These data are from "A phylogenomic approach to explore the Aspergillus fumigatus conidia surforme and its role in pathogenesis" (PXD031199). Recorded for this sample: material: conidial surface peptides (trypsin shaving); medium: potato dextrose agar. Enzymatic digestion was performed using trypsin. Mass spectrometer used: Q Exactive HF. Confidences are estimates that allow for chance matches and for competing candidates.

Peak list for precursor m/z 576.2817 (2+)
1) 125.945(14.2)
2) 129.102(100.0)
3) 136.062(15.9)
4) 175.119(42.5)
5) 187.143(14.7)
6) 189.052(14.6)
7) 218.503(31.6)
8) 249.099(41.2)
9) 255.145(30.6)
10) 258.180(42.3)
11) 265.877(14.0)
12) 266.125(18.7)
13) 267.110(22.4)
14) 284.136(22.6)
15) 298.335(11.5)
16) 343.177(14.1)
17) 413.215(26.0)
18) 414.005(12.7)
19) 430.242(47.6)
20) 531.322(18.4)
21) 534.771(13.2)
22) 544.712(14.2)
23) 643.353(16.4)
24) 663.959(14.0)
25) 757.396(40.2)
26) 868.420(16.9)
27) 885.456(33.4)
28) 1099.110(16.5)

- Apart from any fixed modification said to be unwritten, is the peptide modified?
  Yes. Reportable: acetylation on the N-terminus.

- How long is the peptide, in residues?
  Residues: 10.

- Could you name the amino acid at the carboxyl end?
  Arginine, written R.

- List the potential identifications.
  (+42.01)-SHQNNVPSAR - 0.99

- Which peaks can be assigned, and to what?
  175.12 y1; 430.24 y4; 643.35 y6; 757.40 y7; 885.46 y8; 267.11 b2; 413.22 y4-NH3; 868.42 y8-NH3; 249.10 b2-H2O

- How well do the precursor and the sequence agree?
  Theoretical m/z = 576.2812, thus error = +0.8 ppm.

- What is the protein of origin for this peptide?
  Protein arginine N-methyltransferase SFM1 (ALT_8336, A0AAN6BNV1, Aspergillus lentulus), residues 2 to 11 (other genes whose proteins hold it: 2).

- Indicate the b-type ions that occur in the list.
  b2.